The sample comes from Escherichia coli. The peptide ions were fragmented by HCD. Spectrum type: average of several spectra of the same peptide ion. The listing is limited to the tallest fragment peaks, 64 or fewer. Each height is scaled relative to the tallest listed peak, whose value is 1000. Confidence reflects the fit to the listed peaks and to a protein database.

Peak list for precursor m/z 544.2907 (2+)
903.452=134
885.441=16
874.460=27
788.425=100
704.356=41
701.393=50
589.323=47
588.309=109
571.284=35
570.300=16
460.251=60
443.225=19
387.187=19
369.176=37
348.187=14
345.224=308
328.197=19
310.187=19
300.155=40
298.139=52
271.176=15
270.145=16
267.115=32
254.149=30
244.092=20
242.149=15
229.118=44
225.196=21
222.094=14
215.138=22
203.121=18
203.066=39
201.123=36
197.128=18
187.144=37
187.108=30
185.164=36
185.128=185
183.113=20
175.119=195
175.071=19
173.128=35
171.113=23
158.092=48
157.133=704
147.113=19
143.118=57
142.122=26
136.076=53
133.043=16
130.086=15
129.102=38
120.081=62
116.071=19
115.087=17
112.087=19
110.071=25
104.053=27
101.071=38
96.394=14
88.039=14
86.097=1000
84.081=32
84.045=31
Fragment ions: y(1) 175.119 | y(3) 345.224 | y(4) 460.251 | y(5) 588.309 | y(6) 701.393 | y(7) 788.425 | y(8) 903.452 | b(2) 185.128 | b(3) 300.155 | b(4) 387.187 | y(1)-NH3 158.092 | y(2)-NH3 271.176 | y(3)-NH3 328.197 | y(4)-NH3 443.225 | y(5)-H2O 570.300 | y(5)-NH3 571.284 | y(8)-H2O 885.441 | b(4)-H2O 369.176 | a(2) 157.133 | GI-CO internal 143.118 | GI internal 171.113 | SL-CO internal 173.128 | DS-CO internal 175.071 | SL-H2O internal 183.113 | SL internal 201.123 | DS internal 203.066 | LD internal 229.118 | LQ internal 242.149 | QD internal 244.092 | immonium Q-NH3 84.045 | immonium L/I 86.097 | immonium D 88.039 | immonium Q 101.071 | immonium R-NH3 112.087
Ranked matches:
* ALDSLQDGIR (near certain, 99%)
Modified residues: none
Theoretical neutral mass: 1086.5669 Da
Explained intensity: 81%
Stretches of unproven order: A1-L2, G8-I9